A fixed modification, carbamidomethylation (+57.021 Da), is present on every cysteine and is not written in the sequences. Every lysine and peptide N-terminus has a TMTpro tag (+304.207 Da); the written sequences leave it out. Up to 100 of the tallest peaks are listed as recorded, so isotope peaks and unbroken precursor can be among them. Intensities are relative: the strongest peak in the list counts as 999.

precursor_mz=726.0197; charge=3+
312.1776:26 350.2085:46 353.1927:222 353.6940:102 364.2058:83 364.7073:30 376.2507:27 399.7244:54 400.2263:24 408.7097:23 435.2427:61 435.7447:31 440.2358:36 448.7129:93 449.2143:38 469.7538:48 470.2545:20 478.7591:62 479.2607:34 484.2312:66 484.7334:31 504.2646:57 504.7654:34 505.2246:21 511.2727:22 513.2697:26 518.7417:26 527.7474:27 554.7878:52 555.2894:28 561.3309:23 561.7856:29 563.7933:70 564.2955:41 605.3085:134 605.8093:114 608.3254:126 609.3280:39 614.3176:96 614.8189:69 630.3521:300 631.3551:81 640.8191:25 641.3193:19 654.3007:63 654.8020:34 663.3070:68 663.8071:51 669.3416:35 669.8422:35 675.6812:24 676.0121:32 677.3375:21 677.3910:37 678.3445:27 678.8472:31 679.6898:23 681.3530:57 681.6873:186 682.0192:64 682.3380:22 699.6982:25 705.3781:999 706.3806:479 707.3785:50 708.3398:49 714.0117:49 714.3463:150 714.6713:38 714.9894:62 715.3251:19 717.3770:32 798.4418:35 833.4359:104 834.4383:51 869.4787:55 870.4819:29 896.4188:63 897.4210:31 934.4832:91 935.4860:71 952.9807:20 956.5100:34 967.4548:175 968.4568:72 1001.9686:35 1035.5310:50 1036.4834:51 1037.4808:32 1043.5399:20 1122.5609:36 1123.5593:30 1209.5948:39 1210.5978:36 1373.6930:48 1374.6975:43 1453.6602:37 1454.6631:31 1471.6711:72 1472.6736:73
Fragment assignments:
| m/z | ion |
|---|---|
| 312.1776 | y2 |
| 353.1927 | y6^2 |
| 353.6940 | y6^2 13C |
| 376.2507 | b1 |
| 408.7097 | y7-NH3^2 |
| 440.2358 | y3 |
| 511.2727 | y4 |
| 561.3309 | b4 |
| 561.7856 | y10^2 |
| 608.3254 | y5 |
| 609.3280 | y5 13C |
| 630.3521 | b5-H3PO4 |
| 631.3551 | b5-H3PO4 13C |
| 640.8191 | y12^2 |
| 641.3193 | y12^2 13C |
| 705.3781 | y6 |
| 706.3806 | y6 13C |
| 707.3785 | y6 13C2 |
| 798.4418 | b7-H3PO4 |
| 833.4359 | y7 |
| 834.4383 | y7 13C |
| 869.4787 | b8-H3PO4 |
| 870.4819 | b8-H3PO4 13C |
| 896.4188 | b7 |
| 897.4210 | b7 13C |
| 934.4832 | y8 |
| 935.4860 | y8 13C |
| 956.5100 | b9-H3PO4 |
| 967.4548 | b8 |
| 968.4568 | b8 13C |
| 1035.5310 | y9 |
| 1036.4834 | b9-H2O |
| 1037.4808 | b9-H2O 13C |
| 1043.5399 | b10-H3PO4 |
| 1122.5609 | y10 |
| 1123.5593 | y10 13C |
| 1209.5948 | y11 |
| 1210.5978 | y11 13C |
| 1373.6930 | b13-H3PO4 |
| 1374.6975 | b13-H3PO4 13C |
| 1453.6602 | b13-H2O |
| 1454.6631 | b13-H2O 13C |
| 1471.6711 | b13 |
| 1472.6736 | b13 13C |
Top hit: AGGAS(ph)PAASSTTQPPAQHR
ID confidence: confident
Monoisotopic mass: 2175.0394 Da
Precursor error: -1.0 ppm
Intensity explained: 59%
Organism: Mus musculus
Neutral mass: 2175.037 Da
Order not fixed by the main ion series: G2-A4, S5-A7, H18-R19

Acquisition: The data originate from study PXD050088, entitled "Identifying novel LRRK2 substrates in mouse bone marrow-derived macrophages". Species sampled: Mus musculus. Sample details: material: bone marrow-derived macrophages. Digestion of the proteins employed trypsin. Run on Orbitrap Eclipse, fragmented with CID.